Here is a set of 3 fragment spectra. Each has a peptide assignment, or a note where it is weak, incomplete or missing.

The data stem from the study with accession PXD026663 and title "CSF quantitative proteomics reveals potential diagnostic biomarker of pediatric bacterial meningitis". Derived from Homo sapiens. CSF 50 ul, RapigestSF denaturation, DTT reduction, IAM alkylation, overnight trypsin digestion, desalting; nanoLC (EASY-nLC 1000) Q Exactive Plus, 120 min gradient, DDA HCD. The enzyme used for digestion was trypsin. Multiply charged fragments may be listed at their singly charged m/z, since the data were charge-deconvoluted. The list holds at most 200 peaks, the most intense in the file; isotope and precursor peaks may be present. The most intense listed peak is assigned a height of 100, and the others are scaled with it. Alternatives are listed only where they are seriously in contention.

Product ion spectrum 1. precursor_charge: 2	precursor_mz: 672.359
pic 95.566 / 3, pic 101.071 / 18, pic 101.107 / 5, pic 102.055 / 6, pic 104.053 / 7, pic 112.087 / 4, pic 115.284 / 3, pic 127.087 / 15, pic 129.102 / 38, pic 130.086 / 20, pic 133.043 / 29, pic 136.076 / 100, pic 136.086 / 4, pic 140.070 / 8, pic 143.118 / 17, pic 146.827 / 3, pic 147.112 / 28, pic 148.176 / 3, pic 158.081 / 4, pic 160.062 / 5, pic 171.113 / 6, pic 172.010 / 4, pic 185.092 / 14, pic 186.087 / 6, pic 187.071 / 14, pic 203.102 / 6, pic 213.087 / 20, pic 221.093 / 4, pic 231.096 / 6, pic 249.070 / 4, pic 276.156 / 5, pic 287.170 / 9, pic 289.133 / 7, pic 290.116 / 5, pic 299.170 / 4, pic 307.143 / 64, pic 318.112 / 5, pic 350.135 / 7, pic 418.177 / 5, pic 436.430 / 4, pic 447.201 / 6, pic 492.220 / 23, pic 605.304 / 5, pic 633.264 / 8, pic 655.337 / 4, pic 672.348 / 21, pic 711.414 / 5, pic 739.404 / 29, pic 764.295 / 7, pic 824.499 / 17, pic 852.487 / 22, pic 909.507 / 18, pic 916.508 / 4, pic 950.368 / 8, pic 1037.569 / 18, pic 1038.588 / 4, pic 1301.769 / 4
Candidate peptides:
1. (cam)-RPSEIVIGQC(cam)K [low, 50%]
2. RPSE(cam)IVIGQC(cam)K [very low, 15%]
Fragment annotation (top candidate):
101.071: imm Q
101.107: imm K
102.055: imm E
112.087: imm R-NH3
129.102: y1-H2O
130.086: y1-NH3
133.043: imm C(cam)
147.112: y1
289.133: y2-H2O
290.116: y2-NH3
299.170: internal IGQ
307.143: y2
418.177: y3-NH3
492.220: y4
605.304: y5
711.414: a6
739.404: b6
824.499: a7
852.487: b7
909.507: b8
1037.569: b9

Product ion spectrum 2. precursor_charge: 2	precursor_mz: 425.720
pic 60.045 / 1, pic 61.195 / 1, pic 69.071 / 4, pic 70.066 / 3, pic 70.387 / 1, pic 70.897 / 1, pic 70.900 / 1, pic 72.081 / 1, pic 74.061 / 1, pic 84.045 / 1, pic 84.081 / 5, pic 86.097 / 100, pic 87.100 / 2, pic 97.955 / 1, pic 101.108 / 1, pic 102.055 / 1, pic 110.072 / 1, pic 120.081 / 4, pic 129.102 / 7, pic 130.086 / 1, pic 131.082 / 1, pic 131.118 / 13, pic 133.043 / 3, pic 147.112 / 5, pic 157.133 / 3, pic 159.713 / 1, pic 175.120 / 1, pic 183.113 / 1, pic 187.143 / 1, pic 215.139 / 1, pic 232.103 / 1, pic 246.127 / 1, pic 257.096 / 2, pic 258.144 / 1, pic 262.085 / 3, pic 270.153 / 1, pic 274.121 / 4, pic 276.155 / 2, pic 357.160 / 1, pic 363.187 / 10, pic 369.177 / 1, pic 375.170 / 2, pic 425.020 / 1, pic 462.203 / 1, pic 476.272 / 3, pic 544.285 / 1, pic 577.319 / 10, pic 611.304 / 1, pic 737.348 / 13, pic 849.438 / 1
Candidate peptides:
1. IC(cam)TLSEK [very high, 99%]
Protein match: Albumin (ALB, P02768); Protein positions: 537-543; Species: Homo sapiens; Residues the ladder does not order: none
Fragment annotation:
60.045: imm S
74.061: imm T
84.045: imm E-H2O
84.081: imm K-NH3
86.097: imm L/I
87.100: imm L/I iso1
101.108: imm K
102.055: imm E
129.102: y1-H2O
130.086: y1-NH3
133.043: imm C(cam)
147.112: y1
187.143: internal TL-CO
215.139: internal TL
246.127: a2
258.144: y2-H2O
262.085: internal C(cam)T
274.121: b2
276.155: y2
357.160: b3-H2O
363.187: y3
369.177: y6++
375.170: b3
462.203: internal C(cam)TLS
476.272: y4
577.319: y5
737.348: y6

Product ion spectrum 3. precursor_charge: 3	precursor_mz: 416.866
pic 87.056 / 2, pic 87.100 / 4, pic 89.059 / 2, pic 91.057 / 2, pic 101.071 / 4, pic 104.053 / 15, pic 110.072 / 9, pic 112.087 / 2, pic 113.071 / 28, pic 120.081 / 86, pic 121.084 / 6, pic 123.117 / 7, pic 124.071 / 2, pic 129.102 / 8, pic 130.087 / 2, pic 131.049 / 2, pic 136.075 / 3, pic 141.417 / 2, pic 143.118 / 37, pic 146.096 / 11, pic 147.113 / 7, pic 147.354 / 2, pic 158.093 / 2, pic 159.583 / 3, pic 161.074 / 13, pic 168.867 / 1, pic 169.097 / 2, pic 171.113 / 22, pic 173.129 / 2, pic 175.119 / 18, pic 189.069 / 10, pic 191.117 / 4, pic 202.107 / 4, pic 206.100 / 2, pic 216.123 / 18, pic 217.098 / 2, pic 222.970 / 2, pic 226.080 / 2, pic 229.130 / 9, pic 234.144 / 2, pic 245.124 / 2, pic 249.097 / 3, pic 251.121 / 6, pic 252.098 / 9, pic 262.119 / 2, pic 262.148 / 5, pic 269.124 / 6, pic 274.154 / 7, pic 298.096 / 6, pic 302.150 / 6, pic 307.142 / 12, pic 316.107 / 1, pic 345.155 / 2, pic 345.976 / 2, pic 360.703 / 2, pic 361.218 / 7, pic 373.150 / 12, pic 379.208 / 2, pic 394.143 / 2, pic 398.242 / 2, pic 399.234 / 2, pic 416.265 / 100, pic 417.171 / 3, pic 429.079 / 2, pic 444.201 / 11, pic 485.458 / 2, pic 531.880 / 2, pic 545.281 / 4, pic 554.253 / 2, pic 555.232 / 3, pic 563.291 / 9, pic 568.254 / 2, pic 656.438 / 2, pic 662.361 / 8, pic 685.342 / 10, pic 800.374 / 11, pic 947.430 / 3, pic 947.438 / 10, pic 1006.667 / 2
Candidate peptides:
1. LGMFN(deam)IQHC(cam)K [very high, 99%]
Protein match: Alpha-1-antitrypsin (SERPINA1, P01009); Protein positions: 248-257; Species: Homo sapiens; Residues the ladder does not order: I6-Q7
Fragment annotation:
101.071: imm Q
104.053: imm M
110.072: imm H
120.081: imm F
121.084: imm F iso1
129.102: y1-H2O
130.087: y1-NH3
143.118: a2
147.113: y1
161.074: internal GM-CO
171.113: b2
189.069: internal GM
274.154: a3
298.096: internal HC(cam)
302.150: b3
307.142: y2
379.208: internal IQH
394.143: internal MFN(deam)
444.201: y3
554.253: y4-H2O
555.232: y4-NH3
568.254: y9++
685.342: y5
800.374: y6
947.438: y7